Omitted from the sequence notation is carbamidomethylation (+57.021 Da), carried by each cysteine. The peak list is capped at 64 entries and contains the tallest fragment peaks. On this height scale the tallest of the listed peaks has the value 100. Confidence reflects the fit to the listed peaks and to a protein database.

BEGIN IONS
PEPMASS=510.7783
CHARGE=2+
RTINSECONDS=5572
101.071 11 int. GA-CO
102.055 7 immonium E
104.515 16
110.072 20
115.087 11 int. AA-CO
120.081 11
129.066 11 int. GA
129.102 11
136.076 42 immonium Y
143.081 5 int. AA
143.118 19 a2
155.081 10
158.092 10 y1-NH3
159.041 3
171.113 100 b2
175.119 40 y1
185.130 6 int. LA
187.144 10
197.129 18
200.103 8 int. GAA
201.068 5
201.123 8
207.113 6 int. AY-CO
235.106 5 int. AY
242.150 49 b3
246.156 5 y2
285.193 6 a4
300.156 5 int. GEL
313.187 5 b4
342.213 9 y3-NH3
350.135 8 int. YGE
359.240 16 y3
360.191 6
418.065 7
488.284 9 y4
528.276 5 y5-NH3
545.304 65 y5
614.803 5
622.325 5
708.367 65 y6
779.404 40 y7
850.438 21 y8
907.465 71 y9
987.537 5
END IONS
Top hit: IGAAYGELAR
Reliability: 99%
PTMs: none; Molecular formula: C45H73N13O14; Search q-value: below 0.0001; Protein's organism: Bordetella bronchiseptica; Neutral mass: 1019.542 Da

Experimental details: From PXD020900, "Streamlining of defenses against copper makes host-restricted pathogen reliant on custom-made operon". The sample comes from Bordetella bronchiseptica. Recorded for this sample: material: cells; medium: Stainer-Scholte medium. Digestion enzyme: trypsin. The instrument was Q Exactive.